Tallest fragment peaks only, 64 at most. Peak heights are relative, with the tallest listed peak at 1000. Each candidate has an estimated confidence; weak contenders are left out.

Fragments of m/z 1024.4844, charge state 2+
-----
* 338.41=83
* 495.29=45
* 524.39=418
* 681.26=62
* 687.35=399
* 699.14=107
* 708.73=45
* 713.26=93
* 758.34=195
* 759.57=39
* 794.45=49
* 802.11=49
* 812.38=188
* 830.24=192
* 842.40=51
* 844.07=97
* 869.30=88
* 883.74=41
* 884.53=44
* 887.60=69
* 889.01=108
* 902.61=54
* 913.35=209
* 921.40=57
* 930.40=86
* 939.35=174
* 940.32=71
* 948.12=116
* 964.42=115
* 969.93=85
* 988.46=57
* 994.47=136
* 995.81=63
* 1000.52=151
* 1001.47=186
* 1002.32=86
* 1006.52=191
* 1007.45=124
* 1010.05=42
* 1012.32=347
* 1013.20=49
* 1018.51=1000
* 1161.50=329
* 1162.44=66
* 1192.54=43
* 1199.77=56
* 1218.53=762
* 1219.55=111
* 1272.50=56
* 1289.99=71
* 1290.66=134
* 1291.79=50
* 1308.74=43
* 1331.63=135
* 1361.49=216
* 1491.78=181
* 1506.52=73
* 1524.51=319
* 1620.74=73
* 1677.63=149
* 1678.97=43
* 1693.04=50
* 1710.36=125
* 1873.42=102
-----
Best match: AVTVGEC[+57.0215]LGE[+14.0157]PYAYWYR 90%
Mods: carbamidomethylation on C7 and methylation on E10 | Elemental formula: C95H134N22O27S | Explained intensity: 73% | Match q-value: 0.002 | Neutral mass: 2046.954 Da | Residues whose order the peaks leave open: A1-V2, Y16-R17
Ion assignments: [(338.41, "y2"), (524.39, "y3"), (687.35, "y4"), (758.34, "y5"), (921.40, "y6"), (1018.51, "y7"), (1161.50, "y8"), (1218.53, "y9"), (1331.63, "y10"), (1491.78, "y11"), (1620.74, "y12"), (1677.63, "y13"), (889.01, "y14²⁺"), (939.35, "y15²⁺"), (830.24, "b8"), (887.60, "b9"), (1290.66, "b12"), (1361.49, "b13"), (1524.51, "b14"), (1000.52, "y7-H2O"), (1001.47, "y7-NH3"), (930.40, "y15-H2O²⁺"), (699.14, "b7-H2O"), (812.38, "b8-H2O"), (869.30, "b9-H2O"), (1012.32, "b10-H2O"), (1272.50, "b12-H2O"), (1506.52, "b14-H2O"), (1002.32, "y7-NH3 13C"), (1013.20, "b10-H2O 13C"), (1162.44, "y8 13C"), (1219.55, "y9 13C"), (1291.79, "b12 13C")]

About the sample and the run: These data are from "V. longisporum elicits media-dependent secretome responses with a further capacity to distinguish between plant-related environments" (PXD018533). Sample origin: Verticillium longisporum. Experimental condition: strain: Vl43; material: culture supernatant (exoproteome); medium: simulated xylem medium; time: 4 days in test medium after 4 days pre-culture. Proteins were proteolysed with trypsin. Run on LTQ Orbitrap Velos, fragmented with CID. Fragment m/z values are accurate only to about 0.5.